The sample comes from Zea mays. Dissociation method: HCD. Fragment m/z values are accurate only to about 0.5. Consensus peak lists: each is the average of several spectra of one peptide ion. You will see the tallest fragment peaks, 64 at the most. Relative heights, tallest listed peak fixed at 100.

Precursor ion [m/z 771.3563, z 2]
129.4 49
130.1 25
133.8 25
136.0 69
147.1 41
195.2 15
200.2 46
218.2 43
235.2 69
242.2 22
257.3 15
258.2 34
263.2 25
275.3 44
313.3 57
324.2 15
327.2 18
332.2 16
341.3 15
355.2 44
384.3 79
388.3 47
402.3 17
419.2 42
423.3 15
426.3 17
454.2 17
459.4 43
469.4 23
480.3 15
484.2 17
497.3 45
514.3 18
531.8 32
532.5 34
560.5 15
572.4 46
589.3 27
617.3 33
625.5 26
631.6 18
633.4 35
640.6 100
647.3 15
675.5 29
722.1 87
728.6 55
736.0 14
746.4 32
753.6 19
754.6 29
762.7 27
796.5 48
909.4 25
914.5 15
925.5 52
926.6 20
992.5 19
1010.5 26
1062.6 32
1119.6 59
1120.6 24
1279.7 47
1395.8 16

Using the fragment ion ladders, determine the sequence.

Neutral precursor mass: 1540.698 Da, from m/z 771.3563 at charge 2+.

y ladder as read from the C-terminus, with water plus a proton (19.018) as the base:
y1 147.1: +128.1 = K/Q
y2 218.2: +71.1 = A
y3 332.2: +114.0 = N
y4 419.2: +87.0 = S
y5 532.5: +113.3 = L/I
y6 633.4: +100.9 = T
y7 796.5: +163.1 = Y
y8 925.5: +129.0 = E
y9 1062.6: +137.1 = H
y10 1119.6: +57.0 = G
y? 1279.7: +160.1 = perhaps C + G (order unknown)
From the last y ion to the intact peptide (MH+): 262.0 = perhaps D + F, or D + M(+15.99), or M + M, or V + Y (order unknown)

b ions read from the N-terminal end; the starting point is a proton (1.007):
b2 263.2: +262.2 = perhaps D + F, or D + M(+15.99), or M + M, or V + Y (order unknown)
b? 423.3: +160.1 = perhaps C + G (order unknown)
b? 480.3: +57.0 = G
b? 617.3: +137.0 = H
b? 746.4: +129.1 = E
b? 909.4: +163.0 = Y
b? 1010.5: +101.1 = T
b? 1395.8: +385.3 = unidentified residues
Delta mass, final b ion to full peptide (MH+ minus water): 127.9 = K/Q

These singly charged ions give only part of the sequence: [262.2 Da][160.1 Da]GHEYTLSNA(K/Q). Leu and Ile weigh the same, so both are written L.

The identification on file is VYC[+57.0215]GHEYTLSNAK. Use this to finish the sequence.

262.2 = VY (calculated 262.132)
160.1 = C[+57.0215] (calculated 160.031)
Calculated mass 1540.698 Da; observed 1540.698 Da.

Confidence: 99%
What each peak is:
ion	m/z
y11++	640.6
y12++	722.1
a2+	235.2
Imm-Y	136.0
y10+	1119.6
y8+	925.5
y7+	796.5
y11+	1279.7
y2-H2O+	200.2
y2+	218.2
y4+	419.2
y1+	147.1
y6+	633.4
y5+	532.5
b5+	617.3
y9++	531.8
y9+	1062.6
b6+	746.4
p-H2O++	762.7
a5+	589.3
b8+	1010.5
b7+	909.4
y1-NH3+	130.1
b2+	263.2
y10+ M+1	1120.6
y8+ M+1	926.6
b8-H2O+	992.5
y11-H2O++	631.6
y5-H2O+	514.3
y4-NH3+	402.3
y8-H2O++	454.2
b12+	1395.8
y3+	332.2
y10++	560.5
b3+	423.3
b4+	480.3